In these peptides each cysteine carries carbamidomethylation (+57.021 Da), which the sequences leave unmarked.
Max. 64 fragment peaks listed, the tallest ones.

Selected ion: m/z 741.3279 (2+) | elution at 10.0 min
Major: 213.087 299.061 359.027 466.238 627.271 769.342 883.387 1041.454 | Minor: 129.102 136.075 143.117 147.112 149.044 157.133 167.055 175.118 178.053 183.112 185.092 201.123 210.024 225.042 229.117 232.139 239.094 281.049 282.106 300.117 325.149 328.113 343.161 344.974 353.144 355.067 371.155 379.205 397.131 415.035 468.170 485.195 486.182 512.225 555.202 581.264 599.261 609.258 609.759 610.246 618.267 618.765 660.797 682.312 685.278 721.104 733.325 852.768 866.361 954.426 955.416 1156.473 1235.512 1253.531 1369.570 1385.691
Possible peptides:
1. IDPDSANSTDSFGR [0.99]
Mods: none | Monoisotopic mass: 1480.6430 Da | Precursor mass error: -1.2 ppm | From protein: Uncharacterized protein (DDB_G0290085, Q54GL1) | Protein positions: 623-636 | Residues whose order the peaks leave open: I1-D2
Marked peaks: y1 = 175.118; int. DP-CO = 185.092; a2 = 201.123; int. DP = 213.087; b2 = 229.117; y2 = 232.139; int. PDS-H2O = 282.106; int. PDS = 300.117; int. DPD = 328.113; int. PDSA = 371.155; y3 = 379.205; y4 = 466.238; int. PDSAN = 485.195; y10-H2O²⁺ = 512.225; y5 = 581.264; b6 = 599.261; y12-H2O²⁺ = 618.267; y12-H2O²⁺ 13C = 618.765; y12²⁺ = 627.271; y6 = 682.312; y7 = 769.342; y8-NH3 = 866.361; y8 = 883.387; y9 = 954.426; y10 = 1041.454; y11 = 1156.473; y12-H2O = 1235.512; y12 = 1253.531

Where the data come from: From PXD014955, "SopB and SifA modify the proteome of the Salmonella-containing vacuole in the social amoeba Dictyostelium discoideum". Organisms in this study: Dictyostelium discoideum and Salmonella enterica subsp. enterica serovar Typhimurium str. 14028S. The proteins were cleaved with trypsin. The fragmentation method was HCD, and the measurements were made on Q Exactive.